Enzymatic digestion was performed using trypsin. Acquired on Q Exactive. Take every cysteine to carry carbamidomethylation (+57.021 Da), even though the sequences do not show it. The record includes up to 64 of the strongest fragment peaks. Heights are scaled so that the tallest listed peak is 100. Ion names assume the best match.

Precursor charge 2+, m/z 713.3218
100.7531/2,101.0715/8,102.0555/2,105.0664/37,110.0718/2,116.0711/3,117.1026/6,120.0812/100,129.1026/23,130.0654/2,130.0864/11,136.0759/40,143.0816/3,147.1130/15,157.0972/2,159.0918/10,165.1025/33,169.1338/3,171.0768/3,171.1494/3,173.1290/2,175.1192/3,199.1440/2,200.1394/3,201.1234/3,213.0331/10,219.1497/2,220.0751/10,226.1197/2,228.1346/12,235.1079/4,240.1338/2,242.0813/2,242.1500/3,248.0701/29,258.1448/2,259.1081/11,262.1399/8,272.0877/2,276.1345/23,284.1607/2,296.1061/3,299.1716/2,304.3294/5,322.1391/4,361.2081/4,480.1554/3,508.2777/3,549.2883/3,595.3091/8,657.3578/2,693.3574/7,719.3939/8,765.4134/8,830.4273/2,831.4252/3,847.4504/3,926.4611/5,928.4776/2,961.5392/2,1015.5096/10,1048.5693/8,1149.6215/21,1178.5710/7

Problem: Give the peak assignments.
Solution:
- y1, 147.11
- y2, 262.14
- y3, 361.21
- y4, 508.28
- y5, 595.31
- y7, 765.41
- y8, 928.48
- y9, 1015.51
- y10, 1178.57
- b2, 248.07
- y1-H2O, 129.10
- y1-NH3, 130.09
- b4-H2O, 480.16
- a2, 220.08
- YA internal, 235.11
- AVS-H2O internal, 240.13
- AVS internal, 258.14
- SYA internal, 322.14
- imm F, 120.08
- imm Y, 136.08

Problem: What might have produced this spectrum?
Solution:
  SCYSYAVSFVDK [very strong, 99%]

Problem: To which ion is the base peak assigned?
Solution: The identity of the m/z 120.0812 peak is imm F: the immonium ion of phenylalanine.